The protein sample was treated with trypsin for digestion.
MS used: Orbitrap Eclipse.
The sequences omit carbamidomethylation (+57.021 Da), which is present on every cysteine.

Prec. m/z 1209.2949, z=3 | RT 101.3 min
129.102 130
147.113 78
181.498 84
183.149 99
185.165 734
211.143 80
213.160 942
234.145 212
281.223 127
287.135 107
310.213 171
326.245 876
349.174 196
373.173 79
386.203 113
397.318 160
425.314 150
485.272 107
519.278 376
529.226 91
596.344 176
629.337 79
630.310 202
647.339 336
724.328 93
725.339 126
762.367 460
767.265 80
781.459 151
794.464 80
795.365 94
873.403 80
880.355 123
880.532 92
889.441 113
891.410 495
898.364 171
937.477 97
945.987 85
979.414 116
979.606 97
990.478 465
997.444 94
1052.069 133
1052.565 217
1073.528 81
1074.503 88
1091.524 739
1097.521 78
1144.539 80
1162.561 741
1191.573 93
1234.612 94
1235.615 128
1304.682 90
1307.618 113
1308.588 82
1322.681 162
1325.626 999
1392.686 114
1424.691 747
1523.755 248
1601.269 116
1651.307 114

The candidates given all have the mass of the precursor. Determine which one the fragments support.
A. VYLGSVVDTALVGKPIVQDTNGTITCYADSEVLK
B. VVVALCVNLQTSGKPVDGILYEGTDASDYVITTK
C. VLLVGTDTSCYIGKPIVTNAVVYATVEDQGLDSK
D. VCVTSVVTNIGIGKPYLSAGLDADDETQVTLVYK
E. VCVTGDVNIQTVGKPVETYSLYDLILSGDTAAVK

Option C. b and y ions matched in the spectrum: 1 for A, 1 for B, 19 for C, 1 for D and 1 for E.

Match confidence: almost certain
Fragment assignments:
* 147.113 = y1
* 234.145 = y2
* 349.174 = y3
* 519.278 = y5
* 647.339 = y6
* 762.367 = y7
* 891.410 = y8
* 990.478 = y9
* 1091.524 = y10
* 1162.561 = y11
* 1325.626 = y12
* 1424.691 = y13
* 1523.755 = y14
* 1601.269 = y30^2+
* 213.160 = b2
* 326.245 = b3
* 425.314 = b4
* 1322.681 = b12
* 1052.069 = b20^2+
* 129.102 = y1-18
* 629.337 = y6-18
* 630.310 = y6-17
* 373.173 = y7-17^2+
* 873.403 = y8-18
* 1073.528 = y10-18
* 1074.503 = y10-17
* 1144.539 = y11-18
* 1307.618 = y12-18
* 1308.588 = y12-17
* 945.987 = y18-18^2+
* 781.459 = b8-18
* 1191.573 = b11-18
* 185.165 = a2
* 397.318 = a4
* 183.149 = internal PI-28
* 211.143 = internal PI
* 287.135 = internal TNA
* 310.213 = internal PIV
* 386.203 = internal VTNA
* 596.344 = internal PIVTNA
* 1052.565 = b20^2+ isotope